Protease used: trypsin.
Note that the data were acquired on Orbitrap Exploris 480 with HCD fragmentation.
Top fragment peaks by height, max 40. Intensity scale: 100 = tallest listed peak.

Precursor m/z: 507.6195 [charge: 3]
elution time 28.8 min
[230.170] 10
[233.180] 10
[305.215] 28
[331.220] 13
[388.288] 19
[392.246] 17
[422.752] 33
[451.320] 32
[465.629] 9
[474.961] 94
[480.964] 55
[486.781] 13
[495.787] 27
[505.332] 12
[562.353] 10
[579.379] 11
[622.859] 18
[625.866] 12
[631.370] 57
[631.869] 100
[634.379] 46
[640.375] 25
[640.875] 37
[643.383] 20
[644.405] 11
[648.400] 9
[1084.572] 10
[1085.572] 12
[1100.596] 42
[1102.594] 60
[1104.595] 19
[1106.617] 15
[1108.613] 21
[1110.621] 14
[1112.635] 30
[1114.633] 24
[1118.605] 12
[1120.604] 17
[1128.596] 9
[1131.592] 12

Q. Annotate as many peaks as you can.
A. 451.320: y1 | 579.379: y2 | 392.246: b1 | 505.332: b2 | 331.220: b3^2 | 562.353: y2-NH3 | 648.400: y3-H3PO4 | 644.405: b3-NH3 | 422.752: b5-H3PO4^2 | 486.781: b6-H3PO4^2 | 474.961: precursor-H3PO4^3 | 305.215: tag ion

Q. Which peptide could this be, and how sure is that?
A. {"[+304.2071]-SIRNS[+79.9663]QK[+304.2071]": 0.99}